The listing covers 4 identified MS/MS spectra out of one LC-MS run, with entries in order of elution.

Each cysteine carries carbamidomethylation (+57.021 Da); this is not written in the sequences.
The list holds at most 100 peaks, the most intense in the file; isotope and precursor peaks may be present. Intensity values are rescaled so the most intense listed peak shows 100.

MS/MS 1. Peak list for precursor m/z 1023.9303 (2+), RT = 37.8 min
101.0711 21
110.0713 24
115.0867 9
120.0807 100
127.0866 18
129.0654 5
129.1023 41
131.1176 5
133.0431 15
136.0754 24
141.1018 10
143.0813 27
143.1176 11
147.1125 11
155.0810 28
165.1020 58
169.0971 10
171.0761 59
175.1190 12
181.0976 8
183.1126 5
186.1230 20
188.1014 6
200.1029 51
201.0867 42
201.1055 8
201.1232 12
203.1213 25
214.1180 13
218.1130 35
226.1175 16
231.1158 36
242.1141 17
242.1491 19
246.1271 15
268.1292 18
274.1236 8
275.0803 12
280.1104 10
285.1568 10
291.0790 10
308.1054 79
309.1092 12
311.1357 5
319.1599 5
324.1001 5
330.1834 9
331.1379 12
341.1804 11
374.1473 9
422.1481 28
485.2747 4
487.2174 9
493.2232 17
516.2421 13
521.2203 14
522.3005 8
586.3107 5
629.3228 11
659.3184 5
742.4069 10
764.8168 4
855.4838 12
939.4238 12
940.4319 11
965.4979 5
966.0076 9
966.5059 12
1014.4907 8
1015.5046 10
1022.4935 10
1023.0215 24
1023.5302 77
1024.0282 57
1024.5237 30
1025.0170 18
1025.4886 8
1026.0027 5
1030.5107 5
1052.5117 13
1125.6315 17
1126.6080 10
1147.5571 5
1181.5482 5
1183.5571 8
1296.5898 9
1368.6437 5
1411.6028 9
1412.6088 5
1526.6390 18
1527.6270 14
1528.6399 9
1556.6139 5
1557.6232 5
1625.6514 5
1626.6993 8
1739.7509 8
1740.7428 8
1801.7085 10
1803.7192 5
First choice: FCNVDDDELREYCIQA (prob. 99%)
Calculated mass: 2045.8459 Da
Error: +0.1 ppm
Explained intensity: 35%
Precursor neutral mass: 2045.846 Da
Ions assigned: 218.1130 -> y2 +QA, 939.4238 -> y7, 1052.5117 -> y8 +L, 1181.5482 -> y9 +E, 1296.5898 -> y10 +D, 1411.6028 -> y11 +D, 1526.6390 -> y12 +D, 1739.7509 -> y14 +NV, 308.1054 -> b2 +FC, 422.1481 -> b3 +N, 521.2203 -> b4 +V, 1556.6139 -> b12, 200.1029 -> y2-H2O, 201.0867 -> y2-NH3, 280.1104 -> a2, 493.2232 -> a4, 1528.6399 -> a12, 374.1473 -> int(CNV), 101.0711 -> immonium Q, 120.0807 -> immonium F, 133.0431 -> immonium C(cam), 136.0754 -> immonium Y, 201.1055 -> y2-H2O iso1, 309.1092 -> b2 iso1, 940.4319 -> y7 iso1, 1412.6088 -> y11 iso1, 1557.6232 -> b12 iso1, 1740.7428 -> y14 iso1

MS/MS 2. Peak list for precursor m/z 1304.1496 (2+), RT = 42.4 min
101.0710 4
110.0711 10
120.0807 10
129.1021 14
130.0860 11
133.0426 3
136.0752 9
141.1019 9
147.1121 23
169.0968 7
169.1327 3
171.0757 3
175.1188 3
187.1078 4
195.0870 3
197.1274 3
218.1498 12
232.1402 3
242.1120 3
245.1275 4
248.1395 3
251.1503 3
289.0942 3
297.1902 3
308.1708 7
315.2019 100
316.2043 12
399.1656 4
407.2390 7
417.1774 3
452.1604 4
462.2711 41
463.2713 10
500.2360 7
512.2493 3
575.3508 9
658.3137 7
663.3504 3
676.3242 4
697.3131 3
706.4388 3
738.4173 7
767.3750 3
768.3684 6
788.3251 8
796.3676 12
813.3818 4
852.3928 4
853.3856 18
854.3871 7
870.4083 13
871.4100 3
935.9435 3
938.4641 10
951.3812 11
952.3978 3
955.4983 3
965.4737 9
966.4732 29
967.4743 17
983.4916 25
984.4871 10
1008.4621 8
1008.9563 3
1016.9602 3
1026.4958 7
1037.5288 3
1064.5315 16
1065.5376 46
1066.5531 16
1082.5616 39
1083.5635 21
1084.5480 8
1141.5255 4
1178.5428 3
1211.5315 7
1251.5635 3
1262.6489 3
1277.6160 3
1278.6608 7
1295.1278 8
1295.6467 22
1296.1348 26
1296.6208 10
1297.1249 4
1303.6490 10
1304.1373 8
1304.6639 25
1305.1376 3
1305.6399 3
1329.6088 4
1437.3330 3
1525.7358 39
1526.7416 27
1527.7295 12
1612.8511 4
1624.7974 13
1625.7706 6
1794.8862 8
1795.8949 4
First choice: QFASLEHGIVPVTSDCQYLFPAK (prob. 99%)
Calculated mass: 2606.2839 Da
Error: +0.3 ppm
Explained intensity: 76%
Precursor neutral mass: 2606.285 Da
Ions assigned: 147.1121 -> y1 +K, 218.1498 -> y2 +A, 315.2019 -> y3 +P, 462.2711 -> y4 +F, 575.3508 -> y5 +L, 738.4173 -> y6 +Y, 1026.4958 -> y8 +CQ, 1141.5255 -> y9 +D, 1329.6088 -> y11 +TS, 1525.7358 -> y13 +PV, 1624.7974 -> y14 +V, 1794.8862 -> y16 +GI, 966.4732 -> y17^2 +H, 676.3242 -> b6, 813.3818 -> b7 +H, 870.4083 -> b8 +G, 983.4916 -> b9 +I, 1082.5616 -> b10 +V, 1278.6608 -> b12 +PV, 1016.9602 -> b18^2, 129.1021 -> y1-H2O, 130.0860 -> y1-NH3, 297.1902 -> y3-H2O, 1211.5315 -> y10-NH3, 417.1774 -> b4-NH3, 658.3137 -> b6-H2O, 796.3676 -> b7-NH3, 852.3928 -> b8-H2O, 853.3856 -> b8-NH3, 965.4737 -> b9-H2O, 1064.5315 -> b10-H2O, 1065.5376 -> b10-NH3, 1008.4621 -> b18-NH3^2, 101.0710 -> a1, 248.1395 -> a2, 955.4983 -> a9, 1295.1278 -> p-H2O^2, 1295.6467 -> p-NH3^2, 1304.1373 -> p^2, 141.1019 -> int(PA-CO), 169.0968 -> int(PA), 169.1327 -> int(VP-CO), 195.0870 -> int(HG), 197.1274 -> int(VP), 245.1275 -> int(FP), 289.0942 -> int(CQ), 308.1708 -> int(HGI), 407.2390 -> int(HGIV), 452.1604 -> int(CQY), 500.2360 -> int(PVTSD), 110.0711 -> immonium H, 120.0807 -> immonium F, 133.0426 -> immonium C(cam), 136.0752 -> immonium Y, 316.2043 -> y3 iso1, 463.2713 -> y4 iso1, 854.3871 -> b8-NH3 iso1, 871.4100 -> b8 iso1, 984.4871 -> b9 iso1, 1008.9563 -> b18-NH3^2 iso1, 1083.5635 -> b10 iso1, 1526.7416 -> y13 iso1, 1795.8949 -> y16 iso1

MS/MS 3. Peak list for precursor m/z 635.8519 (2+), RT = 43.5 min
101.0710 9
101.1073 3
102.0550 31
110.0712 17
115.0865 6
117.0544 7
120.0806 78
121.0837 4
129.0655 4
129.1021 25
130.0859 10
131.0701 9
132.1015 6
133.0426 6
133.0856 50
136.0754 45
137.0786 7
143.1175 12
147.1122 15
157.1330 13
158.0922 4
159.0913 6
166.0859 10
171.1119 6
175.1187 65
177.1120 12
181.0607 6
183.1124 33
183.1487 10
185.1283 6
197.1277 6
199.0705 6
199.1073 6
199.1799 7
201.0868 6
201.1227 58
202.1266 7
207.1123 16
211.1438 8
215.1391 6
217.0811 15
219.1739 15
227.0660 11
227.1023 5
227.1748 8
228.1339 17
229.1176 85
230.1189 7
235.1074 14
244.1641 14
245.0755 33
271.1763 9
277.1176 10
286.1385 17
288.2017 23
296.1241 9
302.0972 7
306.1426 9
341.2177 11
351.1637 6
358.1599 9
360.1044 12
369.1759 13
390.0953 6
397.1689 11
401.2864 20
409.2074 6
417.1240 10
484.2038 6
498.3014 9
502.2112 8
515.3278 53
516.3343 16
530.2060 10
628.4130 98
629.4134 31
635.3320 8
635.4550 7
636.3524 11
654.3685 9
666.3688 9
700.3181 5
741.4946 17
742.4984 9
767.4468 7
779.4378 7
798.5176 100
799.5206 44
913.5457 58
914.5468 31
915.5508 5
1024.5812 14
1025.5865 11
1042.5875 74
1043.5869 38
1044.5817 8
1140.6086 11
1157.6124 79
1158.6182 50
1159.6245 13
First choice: IDEDGLLNLIR (prob. 99%)
Calculated mass: 1269.6929 Da
Error: -2.8 ppm
Explained intensity: 66%
Precursor neutral mass: 1269.689 Da
Ions assigned: 175.1187 -> y1 +R, 288.2017 -> y2 +I, 401.2864 -> y3 +L, 515.3278 -> y4 +N, 628.4130 -> y5 +L, 741.4946 -> y6 +L, 798.5176 -> y7 +G, 913.5457 -> y8 +D, 1042.5875 -> y9 +E, 1157.6124 -> y10 +D, 229.1176 -> b2 +ID, 358.1599 -> b3 +E, 530.2060 -> b5 +DG, 158.0922 -> y1-NH3, 271.1763 -> y2-NH3, 498.3014 -> y4-NH3, 1024.5812 -> y9-H2O, 201.1227 -> a2, 502.2112 -> a5, 143.1175 -> int(GL-CO), 171.1119 -> int(GL), 199.1799 -> int(LL-CO), 217.0811 -> int(DE-CO), 227.0660 -> int(DE-H2O), 227.1748 -> int(LL), 228.1339 -> int(LN), 245.0755 -> int(DE), 286.1385 -> int(DGL), 302.0972 -> int(EDG), 341.2177 -> int(LLN), 360.1044 -> int(DED), 417.1240 -> int(DEDG), 102.0550 -> immonium E, 202.1266 -> a2 iso1, 230.1189 -> b2 iso1, 516.3343 -> y4 iso1, 629.4134 -> y5 iso1, 742.4984 -> y6 iso1, 799.5206 -> y7 iso1, 914.5468 -> y8 iso1, 915.5508 -> y8 iso2, 1025.5865 -> y9-H2O iso1, 1043.5869 -> y9 iso1, 1044.5817 -> y9 iso2, 1158.6182 -> y10 iso1, 1159.6245 -> y10 iso2

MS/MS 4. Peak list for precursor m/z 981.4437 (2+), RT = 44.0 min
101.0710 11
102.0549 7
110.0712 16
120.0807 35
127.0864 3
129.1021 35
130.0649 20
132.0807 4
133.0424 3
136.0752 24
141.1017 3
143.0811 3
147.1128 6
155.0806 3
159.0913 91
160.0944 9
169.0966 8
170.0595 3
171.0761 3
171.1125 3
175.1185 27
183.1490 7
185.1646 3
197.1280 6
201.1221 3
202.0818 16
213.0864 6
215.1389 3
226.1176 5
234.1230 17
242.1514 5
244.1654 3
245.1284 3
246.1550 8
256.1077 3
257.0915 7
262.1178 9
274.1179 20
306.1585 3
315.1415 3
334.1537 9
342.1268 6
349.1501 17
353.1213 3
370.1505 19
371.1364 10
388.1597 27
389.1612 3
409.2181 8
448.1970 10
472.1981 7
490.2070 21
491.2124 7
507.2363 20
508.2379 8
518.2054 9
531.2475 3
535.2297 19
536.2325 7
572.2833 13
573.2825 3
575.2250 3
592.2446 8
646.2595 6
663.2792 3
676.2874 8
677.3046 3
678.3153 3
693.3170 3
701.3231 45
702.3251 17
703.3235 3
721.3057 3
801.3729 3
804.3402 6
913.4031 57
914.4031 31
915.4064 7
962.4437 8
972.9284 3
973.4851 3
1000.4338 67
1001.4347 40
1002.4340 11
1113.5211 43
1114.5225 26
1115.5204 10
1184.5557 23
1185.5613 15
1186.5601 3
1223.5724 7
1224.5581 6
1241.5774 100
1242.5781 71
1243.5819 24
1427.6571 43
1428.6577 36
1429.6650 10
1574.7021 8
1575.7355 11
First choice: WSNFWGALSPDEYYAR (prob. 99%)
Calculated mass: 1960.8744 Da
Error: -0.8 ppm
Explained intensity: 81%
Precursor neutral mass: 1960.873 Da
Ions assigned: 175.1185 -> y1 +R, 246.1550 -> y2 +A, 409.2181 -> y3 +Y, 572.2833 -> y4 +Y, 701.3231 -> y5 +E, 913.4031 -> y7 +PD, 1000.4338 -> y8 +S, 1113.5211 -> y9 +L, 1184.5557 -> y10 +A, 1241.5774 -> y11 +G, 1427.6571 -> y12 +W, 274.1179 -> b2 +WS, 388.1597 -> b3 +N, 535.2297 -> b4 +F, 721.3057 -> b5 +W, 962.4437 -> b8 +GAL, 1223.5724 -> y11-H2O, 1224.5581 -> y11-NH3, 256.1077 -> b2-H2O, 370.1505 -> b3-H2O, 371.1364 -> b3-NH3, 518.2054 -> b4-NH3, 507.2363 -> a4, 693.3170 -> a5, 972.9284 -> p-NH3^2, 201.1221 -> int(LS), 202.0818 -> int(SN), 213.0864 -> int(PD), 234.1230 -> int(NF-CO), 242.1514 -> int(GAL), 262.1178 -> int(NF), 306.1585 -> int(FW-CO), 315.1415 -> int(WGA), 334.1537 -> int(FW), 342.1268 -> int(PDE), 349.1501 -> int(SNF), 448.1970 -> int(NFW), 102.0549 -> immonium E, 120.0807 -> immonium F, 136.0752 -> immonium Y, 159.0913 -> immonium W, 160.0944 -> immonium W iso1, 389.1612 -> b3 iso1, 508.2379 -> a4 iso1, 536.2325 -> b4 iso1, 573.2825 -> y4 iso1, 702.3251 -> y5 iso1, 703.3235 -> y5 iso2, 914.4031 -> y7 iso1, 915.4064 -> y7 iso2, 1001.4347 -> y8 iso1, 1002.4340 -> y8 iso2, 1114.5225 -> y9 iso1, 1115.5204 -> y9 iso2, 1185.5613 -> y10 iso1, 1186.5601 -> y10 iso2, 1242.5781 -> y11 iso1, 1243.5819 -> y11 iso2, 1428.6577 -> y12 iso1, 1429.6650 -> y12 iso2

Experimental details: Sample source (organism): Homo sapiens. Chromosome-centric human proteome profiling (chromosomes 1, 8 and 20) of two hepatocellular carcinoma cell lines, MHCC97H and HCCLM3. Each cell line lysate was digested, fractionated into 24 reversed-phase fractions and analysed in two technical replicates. Sample conditions: run type: fraction series; strain: MHCC97H; material: cells; health: hepatocellular carcinoma; method: Q Exactive, data-dependent LC-MS/MS. The spectra were recorded with HCD fragmentation.